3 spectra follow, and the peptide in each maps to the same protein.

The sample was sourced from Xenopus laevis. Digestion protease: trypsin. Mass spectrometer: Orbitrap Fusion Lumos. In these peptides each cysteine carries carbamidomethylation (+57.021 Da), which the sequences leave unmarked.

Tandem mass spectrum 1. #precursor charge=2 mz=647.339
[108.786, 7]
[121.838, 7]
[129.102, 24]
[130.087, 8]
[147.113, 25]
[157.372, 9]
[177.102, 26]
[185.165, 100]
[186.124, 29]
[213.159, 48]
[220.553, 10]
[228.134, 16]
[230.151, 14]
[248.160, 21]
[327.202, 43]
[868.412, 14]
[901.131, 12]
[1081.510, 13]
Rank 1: VLNVTKDM[Oxidation]ETK (99%)
Peak assignments:
- 185.165: a2
- 213.159: b2
- 327.202: b3
- 147.113: y1
- 129.102: y1-H2O
- 248.160: y2
- 228.134: internal-LN
- 230.151: y2-H2O
- 868.412: y7
- 1081.510: y9
- 130.087: y1-NH3

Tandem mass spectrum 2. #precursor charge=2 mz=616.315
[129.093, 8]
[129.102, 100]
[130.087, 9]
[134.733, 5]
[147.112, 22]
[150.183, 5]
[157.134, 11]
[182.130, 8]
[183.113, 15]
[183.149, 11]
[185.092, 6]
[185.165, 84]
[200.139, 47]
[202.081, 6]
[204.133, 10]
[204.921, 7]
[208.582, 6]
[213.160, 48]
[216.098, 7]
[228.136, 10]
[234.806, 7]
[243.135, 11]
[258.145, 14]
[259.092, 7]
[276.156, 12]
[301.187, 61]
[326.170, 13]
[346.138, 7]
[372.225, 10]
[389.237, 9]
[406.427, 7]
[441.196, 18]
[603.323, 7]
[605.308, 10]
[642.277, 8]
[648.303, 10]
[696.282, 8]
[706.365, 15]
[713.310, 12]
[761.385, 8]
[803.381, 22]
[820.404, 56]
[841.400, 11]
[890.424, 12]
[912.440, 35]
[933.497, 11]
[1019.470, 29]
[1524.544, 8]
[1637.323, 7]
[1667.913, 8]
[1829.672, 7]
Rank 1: VLEELM[Oxidation]EAPGK (99%)
Peak assignments:
- 129.102: y1-H2O
- 185.165: a2
- 301.187: y3
- 213.160: b2
- 1019.470: y9
- 147.112: y1
- 890.424: y8
- 648.303: y6
- 372.225: y4
- 204.133: y2
- 130.087: y1-NH3
- 761.385: y7

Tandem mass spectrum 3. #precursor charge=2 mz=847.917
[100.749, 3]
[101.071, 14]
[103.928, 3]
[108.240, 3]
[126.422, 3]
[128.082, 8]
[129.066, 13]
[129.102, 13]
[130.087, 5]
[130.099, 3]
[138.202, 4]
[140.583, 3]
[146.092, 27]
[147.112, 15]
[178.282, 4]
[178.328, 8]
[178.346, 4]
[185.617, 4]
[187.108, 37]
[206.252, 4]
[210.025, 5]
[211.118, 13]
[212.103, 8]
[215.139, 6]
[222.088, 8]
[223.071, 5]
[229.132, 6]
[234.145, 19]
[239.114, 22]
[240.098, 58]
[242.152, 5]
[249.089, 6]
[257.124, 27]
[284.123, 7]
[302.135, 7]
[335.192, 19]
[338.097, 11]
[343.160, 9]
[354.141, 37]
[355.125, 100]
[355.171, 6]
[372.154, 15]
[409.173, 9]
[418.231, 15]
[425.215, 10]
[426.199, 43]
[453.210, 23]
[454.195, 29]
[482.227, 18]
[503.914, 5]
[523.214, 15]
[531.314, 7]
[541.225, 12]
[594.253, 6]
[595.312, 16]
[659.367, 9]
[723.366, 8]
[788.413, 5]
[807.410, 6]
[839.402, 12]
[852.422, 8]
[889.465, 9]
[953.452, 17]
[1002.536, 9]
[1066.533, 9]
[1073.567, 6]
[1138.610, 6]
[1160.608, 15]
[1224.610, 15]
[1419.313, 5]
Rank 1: QQDVSALTEQLM[Oxidation]TSK (99%)
Peak assignments:
- 355.125: b3-NH3
- 240.098: b2-NH3
- 354.141: b3-H2O
- 187.108: internal-VS
- 454.195: b4-NH3
- 257.124: b2
- 453.210: b4-H2O
- 239.114: b2-H2O
- 234.145: y2
- 335.192: y3
- 482.227: y4
- 953.452: y8
- 595.312: y5
- 1160.608: y11-CH4SO
- 147.112: y1
- 1224.610: y11
- 372.154: b3
- 418.231: y4-CH4SO
- 101.071: a1
- 129.102: y1-H2O
- 839.402: prec-NH3²⁺
- 541.225: b5-NH3
- 1066.533: y9
- 889.465: y8-CH4SO
- 343.160: internal-QDV
- 659.367: y6-CH4SO
- 852.422: y7
- 723.366: y6
- 302.135: internal-DVS
- 531.314: y5-CH4SO
- 284.123: internal-DVS-H2O
- 249.089: internal-M[Oxidation]T
- 215.139: internal-LT
- 229.132: a2
- 130.087: y1-NH3
- 788.413: y7-CH4SO
- 242.152: internal-QL

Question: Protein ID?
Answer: Replication timing regulatory factor 1 S homeolog (rif1.S, I6N3H5).